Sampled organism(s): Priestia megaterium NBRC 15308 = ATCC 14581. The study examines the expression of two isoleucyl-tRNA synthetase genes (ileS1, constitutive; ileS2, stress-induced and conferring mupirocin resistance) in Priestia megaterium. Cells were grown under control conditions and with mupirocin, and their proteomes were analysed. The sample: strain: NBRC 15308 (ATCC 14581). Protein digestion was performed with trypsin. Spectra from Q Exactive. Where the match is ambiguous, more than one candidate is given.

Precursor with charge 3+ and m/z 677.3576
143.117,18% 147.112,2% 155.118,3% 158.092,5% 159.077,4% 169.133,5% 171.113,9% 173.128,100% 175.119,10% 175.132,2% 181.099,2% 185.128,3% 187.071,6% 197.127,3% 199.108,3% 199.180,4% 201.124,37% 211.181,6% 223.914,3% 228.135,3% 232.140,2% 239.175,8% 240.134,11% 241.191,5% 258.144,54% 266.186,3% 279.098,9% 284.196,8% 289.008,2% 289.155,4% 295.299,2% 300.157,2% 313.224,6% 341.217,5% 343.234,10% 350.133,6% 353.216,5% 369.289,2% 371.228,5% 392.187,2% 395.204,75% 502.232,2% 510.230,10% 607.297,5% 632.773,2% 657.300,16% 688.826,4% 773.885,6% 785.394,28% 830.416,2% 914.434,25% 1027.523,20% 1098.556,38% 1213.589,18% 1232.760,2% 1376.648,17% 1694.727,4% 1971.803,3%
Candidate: SLGLIGLYDALEKFDYGR
Confidence in the match: 0.99
Also possible: n/a
Chemical formula: C94H144N22O28
Calculated monoisotopic mass: 2029.0520 Da
Precursor error: -0.5 ppm
Cleavages seen: 15 of 17
Organism: Priestia megaterium
Order taken from the database: S1-L2, G6-L7
Peak assignments: {"y1": 175.12, "y2": 232.14, "y3": 395.20, "y4": 510.23, "y5": 657.30, "y6": 785.39, "y7": 914.43, "y8": 1027.52, "y9": 1098.56, "y10": 1213.59, "y10^2": 607.30, "y11": 1376.65, "y11^2": 688.83, "y13^2": 773.89, "y14^2": 830.42, "b2": 201.12, "b3": 258.14, "b4": 371.23, "y1-NH3": 158.09, "b3-H2O": 240.13, "b4-H2O": 353.22, "a2": 173.13, "a4": 343.23, "int(LG-CO)": 143.12, "int(DA-CO)": 159.08, "int(LG)": 171.11, "int(AL)": 185.13, "int(DA)": 187.07, "int(YD)": 279.10, "int(LGL)": 284.20, "int(DAL)": 300.16, "int(GLIG)": 341.22, "int(YDA)": 350.13}